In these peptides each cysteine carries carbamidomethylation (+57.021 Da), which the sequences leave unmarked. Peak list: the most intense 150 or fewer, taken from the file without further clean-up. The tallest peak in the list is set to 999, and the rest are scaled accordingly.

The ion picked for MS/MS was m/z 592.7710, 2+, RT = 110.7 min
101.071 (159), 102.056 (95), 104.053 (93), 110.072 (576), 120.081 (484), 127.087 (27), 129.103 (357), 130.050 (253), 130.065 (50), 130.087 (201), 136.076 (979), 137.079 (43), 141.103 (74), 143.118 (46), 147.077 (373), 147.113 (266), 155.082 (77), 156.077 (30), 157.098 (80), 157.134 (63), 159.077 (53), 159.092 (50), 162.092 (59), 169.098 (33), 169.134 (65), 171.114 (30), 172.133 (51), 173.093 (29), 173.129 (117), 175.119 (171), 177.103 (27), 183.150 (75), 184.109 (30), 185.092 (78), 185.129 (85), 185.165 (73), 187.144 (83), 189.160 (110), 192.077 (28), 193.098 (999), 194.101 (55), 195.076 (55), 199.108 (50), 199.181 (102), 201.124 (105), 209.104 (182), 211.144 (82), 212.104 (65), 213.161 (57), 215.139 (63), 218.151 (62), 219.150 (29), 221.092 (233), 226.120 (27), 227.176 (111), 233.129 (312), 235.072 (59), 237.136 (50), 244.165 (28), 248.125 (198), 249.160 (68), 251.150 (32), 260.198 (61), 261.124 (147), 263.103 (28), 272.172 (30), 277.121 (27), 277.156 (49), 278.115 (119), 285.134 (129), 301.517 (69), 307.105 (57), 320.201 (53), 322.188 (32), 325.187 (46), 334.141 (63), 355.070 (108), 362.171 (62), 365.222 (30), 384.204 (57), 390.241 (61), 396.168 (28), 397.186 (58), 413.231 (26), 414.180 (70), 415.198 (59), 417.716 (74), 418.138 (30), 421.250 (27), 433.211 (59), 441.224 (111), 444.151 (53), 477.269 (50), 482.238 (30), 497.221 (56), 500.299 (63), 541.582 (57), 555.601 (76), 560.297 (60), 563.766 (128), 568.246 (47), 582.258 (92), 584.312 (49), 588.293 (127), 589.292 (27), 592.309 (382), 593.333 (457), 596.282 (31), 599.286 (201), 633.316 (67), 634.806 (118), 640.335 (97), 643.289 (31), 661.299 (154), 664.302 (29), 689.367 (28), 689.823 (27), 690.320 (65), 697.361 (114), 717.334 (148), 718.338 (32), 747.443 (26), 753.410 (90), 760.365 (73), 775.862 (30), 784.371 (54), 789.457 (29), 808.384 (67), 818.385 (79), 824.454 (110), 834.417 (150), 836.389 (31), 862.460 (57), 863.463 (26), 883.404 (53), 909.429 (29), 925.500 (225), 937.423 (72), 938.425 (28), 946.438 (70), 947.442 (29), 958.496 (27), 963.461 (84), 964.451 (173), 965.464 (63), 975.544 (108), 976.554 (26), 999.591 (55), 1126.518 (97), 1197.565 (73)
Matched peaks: [(101.07, "imm. Q"), (102.06, "imm. E"), (110.07, "imm. H"), (120.08, "imm. F"), (130.05, "y1-NH3+"), (136.08, "imm. Y"), (137.08, "imm. Y iso1"), (147.08, "y1+"), (193.10, "a2+"), (194.10, "a2+ iso1"), (221.09, "b2+"), (248.13, "y2+"), (278.12, "b3+"), (384.20, "int(FVH)"), (396.17, "int(HFE-H2O)"), (414.18, "int(HFE)"), (441.22, "int(GFVH)"), (760.37, "y6+"), (808.38, "b7+"), (909.43, "a8+"), (937.42, "b8+"), (938.43, "b8+ iso1"), (946.44, "y8-H2O+"), (947.44, "y8-H2O+ iso1"), (964.45, "y8+")]
Candidate peptides:
1. GYGFVHFETQ: 0.99
Chemical formula: C56H73N13O16 | Monoisotopic mass: 1183.5298 Da | Error: -2.0 ppm | Matched intensity: 35% | Bonds covered: 6 of 9 | Cleavage: one end was not made by the enzyme | Residues whose order the peaks leave open: G1-Y2, V5-F7

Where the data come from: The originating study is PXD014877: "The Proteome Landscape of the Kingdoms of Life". The digestion used trypsin. Fragmentation was carried out by HCD, with Q Exactive as the instrument.